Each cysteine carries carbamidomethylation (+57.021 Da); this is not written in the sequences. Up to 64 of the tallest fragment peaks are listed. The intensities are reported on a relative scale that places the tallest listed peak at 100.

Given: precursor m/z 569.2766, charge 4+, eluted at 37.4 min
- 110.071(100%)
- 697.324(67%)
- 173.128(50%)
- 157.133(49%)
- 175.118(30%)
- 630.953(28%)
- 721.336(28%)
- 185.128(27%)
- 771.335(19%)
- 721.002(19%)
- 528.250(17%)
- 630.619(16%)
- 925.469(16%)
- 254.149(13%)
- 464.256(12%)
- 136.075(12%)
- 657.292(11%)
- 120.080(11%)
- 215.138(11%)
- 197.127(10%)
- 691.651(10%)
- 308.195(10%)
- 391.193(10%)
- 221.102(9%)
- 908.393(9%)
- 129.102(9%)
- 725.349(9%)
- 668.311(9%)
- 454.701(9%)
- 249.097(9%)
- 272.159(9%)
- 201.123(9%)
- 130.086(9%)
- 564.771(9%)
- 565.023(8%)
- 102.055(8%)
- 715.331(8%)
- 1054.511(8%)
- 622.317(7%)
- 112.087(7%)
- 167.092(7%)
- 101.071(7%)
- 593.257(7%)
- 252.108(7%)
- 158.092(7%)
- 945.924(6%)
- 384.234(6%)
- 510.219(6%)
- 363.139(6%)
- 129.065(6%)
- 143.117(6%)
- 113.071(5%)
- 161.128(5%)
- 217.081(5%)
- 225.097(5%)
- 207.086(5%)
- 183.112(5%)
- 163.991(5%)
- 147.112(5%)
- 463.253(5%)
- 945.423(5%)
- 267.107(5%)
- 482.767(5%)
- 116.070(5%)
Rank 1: LASILNRPEDEQHNEHSER [confident, 99%]
Modifications: none
Calculated monoisotopic mass: 2273.0785 Da
Precursor mass error: -0.5 ppm
Observed mass: 2273.077 Da
Order taken from the database: L5-Q12, S17-E18
Assigned peaks: 101.071 = immonium Q, 102.055 = immonium E, 110.071 = immonium H, 112.087 = immonium R-17, 157.133 = a2, 158.092 = y1-17, 173.128 = internal SI-28, 175.118 = y1, 183.112 = internal SI-18, 185.128 = b2, 201.123 = internal SI, 207.086 = internal HS-18, 217.081 = internal SE, 225.097 = internal HS, 249.097 = internal EH-18, 252.108 = internal HN, 254.149 = b3-18, 267.107 = internal EH, 272.159 = b3, 384.234 = internal LNR, 391.193 = y3, 454.701 = y7^2, 510.219 = y8-17^2, 528.250 = y4, 564.771 = precursor-18^4, 565.023 = precursor-17^4, 630.619 = y15^3, 630.953 = y15^3 M+1, 657.292 = y5, 668.311 = y16^3, 697.324 = y17^3, 721.002 = y18^3, 721.336 = y18^3 M+1, 771.335 = y6, 908.393 = y7, 945.423 = y15^2, 945.924 = y15^2 M+1

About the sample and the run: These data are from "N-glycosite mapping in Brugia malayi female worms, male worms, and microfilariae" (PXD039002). The origin of the sample is Brugia malayi. Recorded for this sample: material: microfilariae; time: microfilariae; treatment: PNGase F deglycosylation in 18O water; extract: total tryptic peptides (no enrichment). The protein sample was treated with trypsin for digestion. Fragment spectra were generated by HCD and measured on Q Exactive.